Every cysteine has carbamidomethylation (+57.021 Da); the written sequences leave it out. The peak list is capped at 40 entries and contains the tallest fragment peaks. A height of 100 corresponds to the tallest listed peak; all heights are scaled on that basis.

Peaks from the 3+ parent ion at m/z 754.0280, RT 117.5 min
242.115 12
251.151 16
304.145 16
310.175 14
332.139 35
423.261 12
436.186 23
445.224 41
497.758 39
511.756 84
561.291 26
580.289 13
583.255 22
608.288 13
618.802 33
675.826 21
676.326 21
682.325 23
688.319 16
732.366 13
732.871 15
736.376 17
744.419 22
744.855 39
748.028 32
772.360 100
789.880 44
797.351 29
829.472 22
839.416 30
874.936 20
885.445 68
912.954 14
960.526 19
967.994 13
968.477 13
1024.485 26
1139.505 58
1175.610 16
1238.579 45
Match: ELSRNGDLHVDNIDVFCEK [secure]
Mass error: +1.4 ppm
Matched intensity: 67%
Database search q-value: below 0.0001
Protein match: Probable imidazolonepropionase (Amdhd1, Q9DBA8)
Residues: 217-235
Taxon: Mus musculus
Residues whose order the peaks leave open: E1-D7, C17-K19
Assignments: 772.360 [b7], 511.756 [b9++], 885.445 [b8], 1139.505 [y9], 1238.579 [y10], 789.880 [b14++], 618.802 [b11++], 748.028 [precursor-H2O+++], 839.416 [b15++], 797.351 [y6], 561.291 [b10++], 1024.485 [y8], 436.186 [y3], 682.325 [y5], 583.255 [y4], 676.326 [b12++ isotope], 675.826 [b12++], 688.319 [y11++], 251.151 [internal LH], 732.871 [b13++ isotope], 912.954 [b16++], 732.366 [b13++]

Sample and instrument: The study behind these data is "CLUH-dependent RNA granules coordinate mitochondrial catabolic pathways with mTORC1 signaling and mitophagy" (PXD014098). The origin of the sample is Mus musculus. Proteins extracted in 4% SDS, acetone precipitated, reduced/alkylated, LysC/trypsin digested, SDB-RPS StageTip desalted; Easy nLC 1000 with 50 cm C18 column, 240 min gradient, Q Exactive Plus DDA top10 HCD; MaxQuant LFQ. Conditions of this sample: material: primary hepatocytes; genotype: liver-specific Cluh knockout. Enzyme used for proteolysis: trypsin. For these spectra the fragmentation method was HCD.